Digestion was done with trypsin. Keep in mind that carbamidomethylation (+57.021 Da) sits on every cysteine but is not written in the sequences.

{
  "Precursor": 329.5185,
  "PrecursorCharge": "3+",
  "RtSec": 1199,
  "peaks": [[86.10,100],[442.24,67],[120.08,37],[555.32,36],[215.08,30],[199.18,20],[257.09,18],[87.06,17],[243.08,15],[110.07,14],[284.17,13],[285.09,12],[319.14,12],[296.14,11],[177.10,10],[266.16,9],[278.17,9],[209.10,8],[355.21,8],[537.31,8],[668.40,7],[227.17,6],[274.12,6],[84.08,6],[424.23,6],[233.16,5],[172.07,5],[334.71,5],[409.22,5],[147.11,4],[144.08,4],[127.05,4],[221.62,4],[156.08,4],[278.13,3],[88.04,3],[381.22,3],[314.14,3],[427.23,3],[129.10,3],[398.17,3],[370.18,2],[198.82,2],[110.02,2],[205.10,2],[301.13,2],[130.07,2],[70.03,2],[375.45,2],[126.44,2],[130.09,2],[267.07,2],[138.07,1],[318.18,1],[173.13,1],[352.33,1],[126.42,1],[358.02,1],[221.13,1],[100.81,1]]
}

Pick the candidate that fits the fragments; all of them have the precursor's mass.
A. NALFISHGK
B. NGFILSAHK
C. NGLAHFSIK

B - NGFILSAHK. Matched fragment ions of the b and y series: 1 for A, 11 for B and 2 for C.

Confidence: 99%
Fragment matches:
| m/z | ion |
|---|---|
| 147.11 | y1 |
| 284.17 | y2 |
| 355.21 | y3 |
| 442.24 | y4 |
| 221.62 | y4++ |
| 555.32 | y5 |
| 278.17 | y5++ |
| 668.40 | y6 |
| 334.71 | y6++ |
| 172.07 | b2 |
| 319.14 | b3 |
| 129.10 | y1-H2O |
| 130.09 | y1-NH3 |
| 266.16 | y2-H2O |
| 424.23 | y4-H2O |
| 537.31 | y5-H2O |
| 301.13 | b3-H2O |
| 87.06 | a1 |
| 144.08 | a2 |
| 177.10 | internal GF-CO |
| 199.18 | internal IL-CO |
| 205.10 | internal GF |
| 209.10 | internal AH |
| 227.17 | internal IL |
| 278.13 | internal SAH-H2O |
| 296.14 | internal SAH |
| 318.18 | internal GFI |
| 409.22 | internal LSAH |
| 84.08 | immonium K-NH3 |
| 86.10 | immonium L/I |
| 110.07 | immonium H |
| 120.08 | immonium F |